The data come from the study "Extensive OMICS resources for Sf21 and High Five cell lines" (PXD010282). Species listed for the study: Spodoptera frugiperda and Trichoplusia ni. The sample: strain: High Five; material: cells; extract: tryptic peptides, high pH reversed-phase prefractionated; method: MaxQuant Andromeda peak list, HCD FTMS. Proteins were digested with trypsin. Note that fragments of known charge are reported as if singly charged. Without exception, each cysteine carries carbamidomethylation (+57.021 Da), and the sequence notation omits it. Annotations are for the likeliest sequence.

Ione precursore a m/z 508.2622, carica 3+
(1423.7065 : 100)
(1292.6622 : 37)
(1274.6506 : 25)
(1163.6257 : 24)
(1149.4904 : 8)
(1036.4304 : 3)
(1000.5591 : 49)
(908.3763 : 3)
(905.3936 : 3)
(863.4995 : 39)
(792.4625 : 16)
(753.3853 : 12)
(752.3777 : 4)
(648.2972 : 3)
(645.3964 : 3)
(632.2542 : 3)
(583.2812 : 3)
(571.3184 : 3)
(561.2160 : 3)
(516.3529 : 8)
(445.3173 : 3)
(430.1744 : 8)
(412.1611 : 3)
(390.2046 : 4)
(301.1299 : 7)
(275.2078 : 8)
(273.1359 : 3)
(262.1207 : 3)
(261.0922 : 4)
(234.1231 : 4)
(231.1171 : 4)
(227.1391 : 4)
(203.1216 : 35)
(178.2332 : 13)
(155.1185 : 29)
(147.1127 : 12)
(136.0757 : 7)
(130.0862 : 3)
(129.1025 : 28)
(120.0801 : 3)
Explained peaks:
mz,ion
147.1127,y1
275.2078,y2
445.3173,y4
516.3529,y5
645.3964,y6
792.4625,y7
863.4995,y8
1000.5591,y9
1163.6257,y10
1292.6622,y11
1423.7065,y12
231.1171,b2
129.1025,y1-H2O
130.0862,y1-NH3
1274.6506,y11-H2O
203.1216,a2
261.0922,int. ME
273.1359,int. YH-CO
301.1299,int. YH
412.1611,int. EYH-H2O
430.1744,int. EYH
561.2160,int. MEYH
120.0801,F immonium
136.0757,Y immonium
Best match: VMEYHAFEAGLKK
Certainty: 0.99
Other possibilities: none
Modifications: none
Share of listed intensity explained: 81%
Bond coverage: 11 of 12
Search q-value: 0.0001
Protein match: PiRNA biogenesis protein EXD1-like (LOC113508448, A0A7E5X4H2)
Neutral mass: 1521.765 Da